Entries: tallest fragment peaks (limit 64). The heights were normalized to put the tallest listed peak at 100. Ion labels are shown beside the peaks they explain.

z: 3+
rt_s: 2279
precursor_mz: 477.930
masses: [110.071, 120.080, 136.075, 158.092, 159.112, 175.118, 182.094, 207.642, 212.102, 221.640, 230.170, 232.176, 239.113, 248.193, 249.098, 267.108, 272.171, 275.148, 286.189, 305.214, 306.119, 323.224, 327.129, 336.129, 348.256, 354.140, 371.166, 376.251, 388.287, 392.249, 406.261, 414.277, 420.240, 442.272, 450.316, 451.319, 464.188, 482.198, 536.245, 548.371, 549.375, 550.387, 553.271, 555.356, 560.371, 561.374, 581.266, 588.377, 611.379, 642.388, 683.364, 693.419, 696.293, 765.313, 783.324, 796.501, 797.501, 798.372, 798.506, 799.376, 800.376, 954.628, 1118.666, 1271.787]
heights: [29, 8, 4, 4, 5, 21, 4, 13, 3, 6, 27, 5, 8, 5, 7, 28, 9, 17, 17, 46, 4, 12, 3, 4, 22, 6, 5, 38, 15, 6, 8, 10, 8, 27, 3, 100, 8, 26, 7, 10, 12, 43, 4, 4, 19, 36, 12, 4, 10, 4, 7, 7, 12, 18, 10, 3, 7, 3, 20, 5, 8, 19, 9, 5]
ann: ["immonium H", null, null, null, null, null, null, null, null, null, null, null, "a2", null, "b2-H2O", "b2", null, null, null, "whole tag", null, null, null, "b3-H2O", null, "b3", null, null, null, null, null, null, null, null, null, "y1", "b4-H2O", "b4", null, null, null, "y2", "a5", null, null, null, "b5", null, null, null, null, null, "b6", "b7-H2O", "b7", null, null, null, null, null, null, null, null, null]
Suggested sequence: HESQVDSVVK(tmtpro)
Conf.: confident, 99%
Modified residues: a TMTpro tag on K10
Elemental formula: C55[13C]7H103N15[15N]2O21
Calculated monoisotopic mass: 1430.7690 Da
Matched intensity: 41%
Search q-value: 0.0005
Observed mass: 1430.768 Da
Residues the ladder does not order: H1-E2

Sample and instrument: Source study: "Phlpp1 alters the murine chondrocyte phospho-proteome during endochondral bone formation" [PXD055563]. This sample is of Mus musculus origin. Sample conditions: material: chondrocytes; extract: total protein (unenriched); fraction: 11. Proteolysis was carried out with trypsin. These spectra were measured on Orbitrap Fusion Lumos.